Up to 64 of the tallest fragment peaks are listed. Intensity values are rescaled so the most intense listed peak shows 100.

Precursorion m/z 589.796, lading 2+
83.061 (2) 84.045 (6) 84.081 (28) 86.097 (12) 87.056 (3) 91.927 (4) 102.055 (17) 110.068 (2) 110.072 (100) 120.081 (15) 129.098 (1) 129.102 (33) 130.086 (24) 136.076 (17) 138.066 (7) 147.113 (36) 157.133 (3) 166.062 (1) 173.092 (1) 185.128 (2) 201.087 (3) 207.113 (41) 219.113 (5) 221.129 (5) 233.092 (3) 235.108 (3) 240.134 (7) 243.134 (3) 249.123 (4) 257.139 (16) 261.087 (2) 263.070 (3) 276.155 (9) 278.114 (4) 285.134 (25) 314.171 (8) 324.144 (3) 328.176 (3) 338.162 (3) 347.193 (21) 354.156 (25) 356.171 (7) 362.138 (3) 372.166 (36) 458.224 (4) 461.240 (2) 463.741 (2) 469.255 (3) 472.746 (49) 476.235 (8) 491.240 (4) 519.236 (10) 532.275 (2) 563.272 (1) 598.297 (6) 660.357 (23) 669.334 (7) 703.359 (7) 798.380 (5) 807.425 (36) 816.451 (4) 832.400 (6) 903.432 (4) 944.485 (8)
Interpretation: SFHFALEAEK
Certainty: 0.99
Modifications: none; Theoretical neutral mass: 1177.5768 Da; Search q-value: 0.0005; Taxon: Acetivibrio thermocellus; Observed mass: 1177.577 Da; Order not fixed by the main ion series: S1-F2, A5-L6
Annotated peaks: 84.045 imm. E-H2O; 84.081 imm. K-NH3; 86.097 imm. L/I; 102.055 imm. E; 110.072 imm. H; 120.081 imm. F; 129.102 y1-H2O; 130.086 y1-NH3; 147.113 y1; 157.133 internal-AL-CO; 173.092 internal-EA-CO; 185.128 internal-AL; 201.087 internal-EA; 207.113 a2; 219.113 internal-FA; 235.108 b2; 243.134 internal-LE; 257.139 internal-FH-CO; 276.155 y2; 285.134 internal-FH; 314.171 internal-ALE; 347.193 y3; 354.156 b3-H2O; 356.171 internal-HFA; 372.166 b3; 458.224 y4-H2O; 461.240 internal-FALE; 463.741 y8-H2O++; 469.255 internal-HFAL; 472.746 y8++; 476.235 y4; 491.240 a4; 519.236 b4; 660.357 y6; 703.359 b6; 807.425 y7; 832.400 b7; 903.432 b8; 944.485 y8

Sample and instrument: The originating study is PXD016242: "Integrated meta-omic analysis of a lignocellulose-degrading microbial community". Experimental condition: organism: SEM1b microbial consortium (Ruminiclostridium thermocellum, Coprothermobacter proteolyticus, Methanothermobacter thermautotrophicus and others); material: cells from culture; medium: spruce cellulose medium; time: 13 h. Digest: trypsin. Tandem mass spectra were obtained on Q Exactive by means of HCD fragmentation.